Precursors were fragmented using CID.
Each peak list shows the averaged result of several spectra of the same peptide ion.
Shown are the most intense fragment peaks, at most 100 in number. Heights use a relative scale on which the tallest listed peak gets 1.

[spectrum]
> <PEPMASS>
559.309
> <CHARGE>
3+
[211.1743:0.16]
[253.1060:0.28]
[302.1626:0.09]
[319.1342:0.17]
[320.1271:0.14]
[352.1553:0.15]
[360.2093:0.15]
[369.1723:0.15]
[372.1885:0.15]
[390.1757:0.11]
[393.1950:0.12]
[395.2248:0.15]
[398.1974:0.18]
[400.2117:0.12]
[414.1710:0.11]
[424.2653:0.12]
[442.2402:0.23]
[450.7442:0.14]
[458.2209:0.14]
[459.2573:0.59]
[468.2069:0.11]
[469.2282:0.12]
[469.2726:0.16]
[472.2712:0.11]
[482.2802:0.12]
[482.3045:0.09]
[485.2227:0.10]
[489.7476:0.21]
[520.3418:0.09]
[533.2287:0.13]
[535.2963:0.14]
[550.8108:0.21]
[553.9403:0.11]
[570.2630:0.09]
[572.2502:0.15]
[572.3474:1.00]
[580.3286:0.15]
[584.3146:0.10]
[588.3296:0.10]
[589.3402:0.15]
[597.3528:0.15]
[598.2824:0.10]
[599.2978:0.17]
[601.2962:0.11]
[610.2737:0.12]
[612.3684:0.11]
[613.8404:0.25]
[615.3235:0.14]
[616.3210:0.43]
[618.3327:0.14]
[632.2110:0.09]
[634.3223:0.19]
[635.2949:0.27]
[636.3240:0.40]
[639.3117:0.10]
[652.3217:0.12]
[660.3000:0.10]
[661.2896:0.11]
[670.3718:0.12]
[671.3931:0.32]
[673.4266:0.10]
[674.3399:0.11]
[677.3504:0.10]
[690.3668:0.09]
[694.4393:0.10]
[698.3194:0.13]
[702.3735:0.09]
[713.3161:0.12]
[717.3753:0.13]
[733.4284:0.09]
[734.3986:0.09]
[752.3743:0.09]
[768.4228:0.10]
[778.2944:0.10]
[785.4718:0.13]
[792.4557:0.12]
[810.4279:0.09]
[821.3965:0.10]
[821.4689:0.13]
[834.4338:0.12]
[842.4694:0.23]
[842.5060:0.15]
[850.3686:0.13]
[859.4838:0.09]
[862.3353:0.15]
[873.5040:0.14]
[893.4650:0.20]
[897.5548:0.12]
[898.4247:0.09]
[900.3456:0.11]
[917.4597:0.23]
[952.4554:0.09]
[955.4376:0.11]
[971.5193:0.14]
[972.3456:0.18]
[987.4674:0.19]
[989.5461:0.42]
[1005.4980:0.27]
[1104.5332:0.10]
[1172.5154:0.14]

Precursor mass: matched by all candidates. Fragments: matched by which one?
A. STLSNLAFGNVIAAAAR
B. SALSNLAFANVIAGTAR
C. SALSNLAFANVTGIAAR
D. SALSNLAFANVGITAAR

Choice A (STLSNLAFGNVIAAAAR). Matched b and y ions per candidate: 11 for A, 1 for B, 1 for C and 1 for D.

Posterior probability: 0.99
What each peak is:
b3	302.1626
int(FGN)	319.1342
int(AFGN)	390.1757
y5-NH3	442.2402
y5	459.2573
b5-H2O	485.2227
y6	572.3474
a6	588.3296
b6-NH3	599.2978
b6	616.3210
y7	671.3931
y8-NH3	768.4228
y8	785.4718
b8	834.4338
y9	842.4694
b10-H2O	987.4674
y10	989.5461
b10	1005.4980
b11	1104.5332